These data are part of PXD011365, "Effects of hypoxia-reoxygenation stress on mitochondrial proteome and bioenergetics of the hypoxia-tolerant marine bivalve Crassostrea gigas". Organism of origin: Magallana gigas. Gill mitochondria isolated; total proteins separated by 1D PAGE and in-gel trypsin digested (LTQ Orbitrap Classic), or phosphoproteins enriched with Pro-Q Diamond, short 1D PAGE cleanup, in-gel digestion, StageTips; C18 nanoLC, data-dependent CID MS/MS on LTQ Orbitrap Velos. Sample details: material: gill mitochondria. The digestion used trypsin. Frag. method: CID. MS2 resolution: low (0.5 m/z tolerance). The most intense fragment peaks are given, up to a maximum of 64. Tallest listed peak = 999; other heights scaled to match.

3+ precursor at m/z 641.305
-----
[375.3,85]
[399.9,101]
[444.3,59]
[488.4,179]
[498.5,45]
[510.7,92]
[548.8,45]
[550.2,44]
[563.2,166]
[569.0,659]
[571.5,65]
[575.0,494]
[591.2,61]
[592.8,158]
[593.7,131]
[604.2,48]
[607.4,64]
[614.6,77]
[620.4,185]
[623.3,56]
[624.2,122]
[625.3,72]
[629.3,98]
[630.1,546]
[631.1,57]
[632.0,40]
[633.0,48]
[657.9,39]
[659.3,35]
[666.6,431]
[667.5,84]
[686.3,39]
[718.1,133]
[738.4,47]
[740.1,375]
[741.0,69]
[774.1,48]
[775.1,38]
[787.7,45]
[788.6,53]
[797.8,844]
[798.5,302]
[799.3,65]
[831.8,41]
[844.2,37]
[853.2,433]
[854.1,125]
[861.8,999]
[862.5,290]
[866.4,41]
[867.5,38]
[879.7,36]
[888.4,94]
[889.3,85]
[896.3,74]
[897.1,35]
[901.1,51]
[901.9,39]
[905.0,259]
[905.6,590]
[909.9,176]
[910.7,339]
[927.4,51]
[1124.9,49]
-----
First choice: LSQDFFKEEYM[Oxidation]LNNK - secure, 99%
Mods: oxidation on M11 | Theoretical neutral mass: 1920.8928 Da | Share of listed intensity explained: 48% | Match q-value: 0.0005 | Order not shown by the fragments: Y10-M11
Peaks accounted for:
861.8,y13^2+
797.8,y12^2+
575.0,y13^3+
666.6,y10^2+
740.1,y11^2+
798.5,y6
905.0,y14^2+
488.4,y4
563.2,b9^2+ or a5
592.8,y9^2+
718.1,b11^2+
399.9,y6^2+
888.4,b14^2+
375.3,y3
799.3,y6 13C
591.2,b5
444.3,b4
927.4,y7
738.4,b6
866.4,b7